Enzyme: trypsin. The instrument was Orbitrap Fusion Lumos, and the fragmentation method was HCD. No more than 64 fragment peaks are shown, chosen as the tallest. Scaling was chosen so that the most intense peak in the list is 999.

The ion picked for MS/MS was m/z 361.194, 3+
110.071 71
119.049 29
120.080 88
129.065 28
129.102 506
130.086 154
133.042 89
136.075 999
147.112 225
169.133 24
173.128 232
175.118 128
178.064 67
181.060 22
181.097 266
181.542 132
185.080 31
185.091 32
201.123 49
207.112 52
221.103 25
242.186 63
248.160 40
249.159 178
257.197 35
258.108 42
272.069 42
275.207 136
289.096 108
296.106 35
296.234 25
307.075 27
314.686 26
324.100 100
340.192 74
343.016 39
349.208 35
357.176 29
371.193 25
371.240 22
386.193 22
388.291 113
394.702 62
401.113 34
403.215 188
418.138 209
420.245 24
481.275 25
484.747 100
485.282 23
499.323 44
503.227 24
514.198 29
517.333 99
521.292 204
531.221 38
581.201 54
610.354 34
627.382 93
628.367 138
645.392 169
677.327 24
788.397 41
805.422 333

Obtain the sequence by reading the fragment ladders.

Precursor (3+) at m/z 361.194: neutral mass 1080.560 Da.

From the C-terminus, the y series, with water plus one proton (19.018) as its origin:
y1 147.112: +128.094 = K
y2 275.207: +128.095 = K
y3 388.291: +113.084 = L/I
y4 517.333: +129.042 = E
y5 645.392: +128.059 = Q
y6 805.422: +160.030 = C(+57.02)
Last y ion to MH+: 276.15 = a gap that could be L/I + Y

So far the sequence reads [276.15 Da]C(+57.02)QELKK, with masses in place of the unread parts. L stands for leucine or isoleucine, which have the same mass.

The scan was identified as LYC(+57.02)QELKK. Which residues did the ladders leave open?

LY accounts for the 276.15 gap (calc. 276.147).
Calculated mass 1080.564 Da; observed 1080.560 Da.

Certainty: 99%
Peak annotations: 147.112: y1, 275.207: y2, 388.291: y3, 517.333: y4, 645.392: y5, 805.422: y6, 403.215: y6++, 484.747: y7++, 129.102: y1-H2O, 130.086: y1-NH3, 257.197: y2-H2O, 499.323: y4-H2O, 627.382: y5-H2O, 628.367: y5-NH3, 314.686: y5-NH3++, 788.397: y6-NH3, 394.702: y6-NH3++, 249.159: a2, 242.186: int(LK), 258.108: int(QE), 289.096: int(C(+57.02)Q), 296.106: int(YC(+57.02)-CO), 324.100: int(YC(+57.02)), 371.193: int(QEL), 418.138: int(C(+57.02)QE), 531.221: int(C(+57.02)QEL), 581.201: int(YC(+57.02)QE), 133.042: imm. C(cam), 136.075: imm. Y